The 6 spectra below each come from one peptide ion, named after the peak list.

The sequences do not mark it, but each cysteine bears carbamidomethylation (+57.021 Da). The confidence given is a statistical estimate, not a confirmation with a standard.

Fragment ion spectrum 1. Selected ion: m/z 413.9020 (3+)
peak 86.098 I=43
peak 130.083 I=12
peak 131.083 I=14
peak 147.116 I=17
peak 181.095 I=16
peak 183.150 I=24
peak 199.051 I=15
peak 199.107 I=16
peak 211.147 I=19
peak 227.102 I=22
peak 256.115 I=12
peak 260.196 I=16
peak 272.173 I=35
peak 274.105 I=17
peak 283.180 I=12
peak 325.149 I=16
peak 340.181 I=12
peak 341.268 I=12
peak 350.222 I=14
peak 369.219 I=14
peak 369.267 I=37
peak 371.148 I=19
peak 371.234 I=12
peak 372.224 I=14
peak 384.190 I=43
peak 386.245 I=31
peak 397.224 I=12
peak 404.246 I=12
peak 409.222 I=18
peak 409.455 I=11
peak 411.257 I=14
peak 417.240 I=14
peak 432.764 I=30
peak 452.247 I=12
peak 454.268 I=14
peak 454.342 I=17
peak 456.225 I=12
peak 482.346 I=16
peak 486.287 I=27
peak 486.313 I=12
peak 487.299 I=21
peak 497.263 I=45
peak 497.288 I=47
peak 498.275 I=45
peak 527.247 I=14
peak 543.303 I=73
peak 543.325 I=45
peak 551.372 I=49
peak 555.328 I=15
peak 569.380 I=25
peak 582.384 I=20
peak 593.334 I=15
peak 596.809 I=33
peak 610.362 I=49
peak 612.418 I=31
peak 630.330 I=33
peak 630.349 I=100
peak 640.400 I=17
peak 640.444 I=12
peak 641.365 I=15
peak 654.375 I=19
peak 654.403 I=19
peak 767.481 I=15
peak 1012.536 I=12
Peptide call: LPTGQISGPEIK
Certainty: 99%
Fragment annotation: L/I immonium (86.098) | y(1) (147.116) | a(2) (183.150) | b(2) (211.147) | y(2) (260.196) | b(4) (369.219) | y(3)-H2O (371.234) | y(7)++ (372.224) | internal PTGQ (384.190) | y(4) (486.287) | b(5) (497.263) | y(5) (543.303) | b(6)-NH3 (593.334) | b(6) (610.362) | y(6) (630.349) | y(10)-NH3 (1012.536)

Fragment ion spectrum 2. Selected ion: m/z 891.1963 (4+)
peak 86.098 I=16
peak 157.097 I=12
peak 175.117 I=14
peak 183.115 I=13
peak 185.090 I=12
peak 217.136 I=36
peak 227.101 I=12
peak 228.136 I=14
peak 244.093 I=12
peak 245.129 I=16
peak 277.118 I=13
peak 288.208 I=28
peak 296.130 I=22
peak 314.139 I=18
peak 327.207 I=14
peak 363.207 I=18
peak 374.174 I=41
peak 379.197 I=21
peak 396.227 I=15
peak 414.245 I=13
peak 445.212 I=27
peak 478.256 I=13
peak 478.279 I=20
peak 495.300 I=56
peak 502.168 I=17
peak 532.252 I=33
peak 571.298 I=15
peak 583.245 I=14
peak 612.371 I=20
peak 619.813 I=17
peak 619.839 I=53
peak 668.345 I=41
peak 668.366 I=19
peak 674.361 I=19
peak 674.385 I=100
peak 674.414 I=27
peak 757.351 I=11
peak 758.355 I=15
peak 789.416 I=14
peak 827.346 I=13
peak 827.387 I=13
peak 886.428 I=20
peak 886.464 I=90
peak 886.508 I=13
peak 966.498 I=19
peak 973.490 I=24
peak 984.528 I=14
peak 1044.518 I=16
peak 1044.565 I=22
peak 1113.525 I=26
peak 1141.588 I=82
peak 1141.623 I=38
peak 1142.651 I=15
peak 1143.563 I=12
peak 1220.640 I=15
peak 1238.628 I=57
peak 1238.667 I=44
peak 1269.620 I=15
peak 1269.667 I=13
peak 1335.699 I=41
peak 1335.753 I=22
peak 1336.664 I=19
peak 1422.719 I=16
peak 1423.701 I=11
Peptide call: QVVSVVQDEEVGLPFEASPESPPPASPDGVTEIR
Certainty: 90%
Fragment annotation: L/I immonium (86.098) | internal VG (157.097) | y(1) (175.117) | internal SP (185.090) | internal PE (227.101) | b(2) (228.136) | internal QD (244.093) | internal PF (245.129) | internal FE (277.118) | y(2) (288.208) | b(3) (327.207) | internal PFE (374.174) | internal SPPP (379.197) | b(4)-H2O (396.227) | b(5)-H2O (495.300) | y(11)++ (571.298) | b(6) (612.371) | y(12)++ (619.813) | y(13)++ (668.345) | y(6) (674.385) | y(7) (789.416) | y(8) (886.464) | b(9)-H2O (966.498) | y(9) (973.490) | y(10) (1044.518) | b(10) (1113.525) | y(11) (1141.588) | y(12)-H2O (1220.640) | y(12) (1238.628) | b(12) (1269.620) | y(13) (1335.699) | y(14) (1422.719)

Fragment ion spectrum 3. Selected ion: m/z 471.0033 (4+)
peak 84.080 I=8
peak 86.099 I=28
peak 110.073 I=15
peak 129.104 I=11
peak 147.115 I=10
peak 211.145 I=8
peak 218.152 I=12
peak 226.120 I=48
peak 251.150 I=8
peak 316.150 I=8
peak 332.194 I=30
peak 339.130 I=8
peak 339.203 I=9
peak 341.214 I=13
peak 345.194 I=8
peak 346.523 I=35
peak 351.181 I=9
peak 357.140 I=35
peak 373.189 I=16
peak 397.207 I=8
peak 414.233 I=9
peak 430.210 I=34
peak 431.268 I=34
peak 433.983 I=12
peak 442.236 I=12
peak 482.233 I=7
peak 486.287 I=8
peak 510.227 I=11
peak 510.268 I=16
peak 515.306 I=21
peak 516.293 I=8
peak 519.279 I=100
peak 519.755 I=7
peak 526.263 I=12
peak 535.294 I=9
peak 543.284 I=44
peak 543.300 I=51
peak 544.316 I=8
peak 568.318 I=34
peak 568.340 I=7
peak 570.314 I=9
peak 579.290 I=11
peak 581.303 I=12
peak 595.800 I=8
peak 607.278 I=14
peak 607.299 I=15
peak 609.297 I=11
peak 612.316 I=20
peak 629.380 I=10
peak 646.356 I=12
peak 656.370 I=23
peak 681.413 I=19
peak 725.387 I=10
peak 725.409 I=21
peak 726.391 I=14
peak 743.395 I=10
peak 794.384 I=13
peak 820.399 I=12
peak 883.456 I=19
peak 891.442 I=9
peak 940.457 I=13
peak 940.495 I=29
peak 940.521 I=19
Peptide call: LPQFGISTPGSDLHVNAK
Certainty: 99%
Fragment annotation: K-NH3 immonium (84.080) | L/I immonium (86.099) | H immonium (110.073) | y(1)-H2O (129.104) | y(1) (147.115) | b(2) (211.145) | y(2) (218.152) | internal PQ (226.120) | internal LH (251.150) | y(3) (332.194) | b(3) (339.203) | y(6)++ (341.214) | y(10)+++ (346.523) | internal HVN (351.181) | internal PQF (373.189) | y(4)-NH3 (414.233) | internal PQFG (430.210) | y(4) (431.268) | y(8)++ (442.236) | y(10)-H2O++ (510.268) | y(10)++ (519.279) | b(5)-NH3 (526.263) | b(5) (543.300) | y(5) (568.318) | b(6) (656.370) | y(6) (681.413) | b(7)-H2O (725.409) | b(7)-NH3 (726.391) | b(7) (743.395) | y(8) (883.456) | y(9) (940.495)

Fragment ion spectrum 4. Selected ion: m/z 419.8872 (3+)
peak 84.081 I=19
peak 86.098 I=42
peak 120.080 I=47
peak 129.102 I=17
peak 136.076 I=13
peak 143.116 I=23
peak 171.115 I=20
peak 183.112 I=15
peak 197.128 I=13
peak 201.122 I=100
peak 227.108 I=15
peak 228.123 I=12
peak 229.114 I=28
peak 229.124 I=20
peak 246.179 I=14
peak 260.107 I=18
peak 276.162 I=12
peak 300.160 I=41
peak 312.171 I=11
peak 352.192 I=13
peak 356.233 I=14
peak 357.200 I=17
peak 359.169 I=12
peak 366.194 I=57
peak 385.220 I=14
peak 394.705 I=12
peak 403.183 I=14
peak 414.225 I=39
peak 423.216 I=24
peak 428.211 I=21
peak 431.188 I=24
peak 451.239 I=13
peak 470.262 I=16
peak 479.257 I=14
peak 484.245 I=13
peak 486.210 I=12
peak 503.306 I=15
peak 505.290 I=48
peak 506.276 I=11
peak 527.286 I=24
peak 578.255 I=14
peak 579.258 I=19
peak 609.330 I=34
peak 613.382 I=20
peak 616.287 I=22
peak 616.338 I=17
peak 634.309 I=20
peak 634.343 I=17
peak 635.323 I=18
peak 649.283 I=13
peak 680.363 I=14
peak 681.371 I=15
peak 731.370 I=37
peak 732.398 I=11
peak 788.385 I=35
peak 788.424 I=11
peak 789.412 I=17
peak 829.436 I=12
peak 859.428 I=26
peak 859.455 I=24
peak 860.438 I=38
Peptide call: DLAVAGPEMQVK
Certainty: 99%
Fragment annotation: K-NH3 immonium (84.081) | L/I immonium (86.098) | y(1)-H2O (129.102) | a(2) (201.122) | b(2) (229.114) | y(2) (246.179) | b(3) (300.160) | y(3)-H2O (356.233) | y(6)++ (366.194) | y(7)++ (394.705) | b(5) (470.262) | y(4) (505.290) | y(10)-H2O++ (506.276) | b(6) (527.286) | y(6) (731.370) | y(7) (788.385) | y(8) (859.428)

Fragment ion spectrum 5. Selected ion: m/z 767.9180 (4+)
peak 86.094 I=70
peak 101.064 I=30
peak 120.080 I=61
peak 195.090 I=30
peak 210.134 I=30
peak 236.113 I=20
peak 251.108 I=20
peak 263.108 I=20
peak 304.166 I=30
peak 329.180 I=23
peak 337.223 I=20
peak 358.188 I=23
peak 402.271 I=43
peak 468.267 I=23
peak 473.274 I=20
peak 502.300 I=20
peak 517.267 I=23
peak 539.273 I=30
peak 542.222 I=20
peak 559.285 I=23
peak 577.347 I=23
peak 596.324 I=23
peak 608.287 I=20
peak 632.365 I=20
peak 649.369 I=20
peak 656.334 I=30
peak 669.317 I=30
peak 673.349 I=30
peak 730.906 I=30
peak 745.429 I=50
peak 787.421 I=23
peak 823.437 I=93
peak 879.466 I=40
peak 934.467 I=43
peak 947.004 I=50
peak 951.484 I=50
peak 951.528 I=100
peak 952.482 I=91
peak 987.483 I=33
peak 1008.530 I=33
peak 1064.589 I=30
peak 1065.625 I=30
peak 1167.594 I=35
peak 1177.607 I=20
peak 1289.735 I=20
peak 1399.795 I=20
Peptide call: NKQVLWDRTFSLFQQLIQSSFVVER
Certainty: 90%
Fragment annotation: L/I immonium (86.094) | F immonium (120.080) | y(2) (304.166) | y(4) (502.300) | y(5) (649.369) | y(7) (823.437) | y(8)-NH3 (934.467) | y(8) (951.484) | y(9) (1064.589)

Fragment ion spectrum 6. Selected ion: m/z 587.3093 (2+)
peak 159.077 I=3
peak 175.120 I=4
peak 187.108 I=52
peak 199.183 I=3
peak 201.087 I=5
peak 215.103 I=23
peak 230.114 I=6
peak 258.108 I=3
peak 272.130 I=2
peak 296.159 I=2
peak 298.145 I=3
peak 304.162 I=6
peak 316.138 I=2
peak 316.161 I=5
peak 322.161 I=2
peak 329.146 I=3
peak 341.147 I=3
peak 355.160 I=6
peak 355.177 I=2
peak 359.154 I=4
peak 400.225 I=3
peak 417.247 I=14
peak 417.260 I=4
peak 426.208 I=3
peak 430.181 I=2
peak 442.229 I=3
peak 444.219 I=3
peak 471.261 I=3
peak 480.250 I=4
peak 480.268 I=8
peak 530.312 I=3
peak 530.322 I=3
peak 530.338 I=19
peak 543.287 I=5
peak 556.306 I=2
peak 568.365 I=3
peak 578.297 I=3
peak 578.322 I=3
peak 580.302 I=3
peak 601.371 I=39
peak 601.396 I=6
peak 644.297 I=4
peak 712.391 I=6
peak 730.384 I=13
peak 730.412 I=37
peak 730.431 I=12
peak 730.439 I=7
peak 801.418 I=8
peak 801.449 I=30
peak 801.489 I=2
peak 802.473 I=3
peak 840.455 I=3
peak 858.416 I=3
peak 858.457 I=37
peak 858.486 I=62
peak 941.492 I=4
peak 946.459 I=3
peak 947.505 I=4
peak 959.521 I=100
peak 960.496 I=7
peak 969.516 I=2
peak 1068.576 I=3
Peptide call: DVTGAEALLER
Certainty: 99%
Fragment annotation: internal TG (159.077) | y(1) (175.120) | a(2) (187.108) | internal AE (201.087) | b(2) (215.103) | internal TGA (230.114) | internal GAE (258.108) | b(3)-H2O (298.145) | y(2) (304.162) | internal GAEA (329.146) | b(4)-H2O (355.160) | y(3)-NH3 (400.225) | y(3) (417.247) | y(9)-H2O++ (471.261) | y(9)++ (480.268) | y(4) (530.322) | p-H2O++ (578.297) | y(5) (601.371) | b(7) (644.297) | y(6)-H2O (712.391) | y(6) (730.412) | y(7) (801.449) | y(8)-H2O (840.455) | y(8) (858.457) | y(9) (959.521)

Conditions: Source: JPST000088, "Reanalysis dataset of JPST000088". Derived from Homo sapiens. Raw data were re-searched with three search engines and a combined score under target-decoy FDR control. Runs are repeated analyses of the same fibroblast line, with no experimental groups. Protease: trypsin. Which instrument? TripleTOF 5600.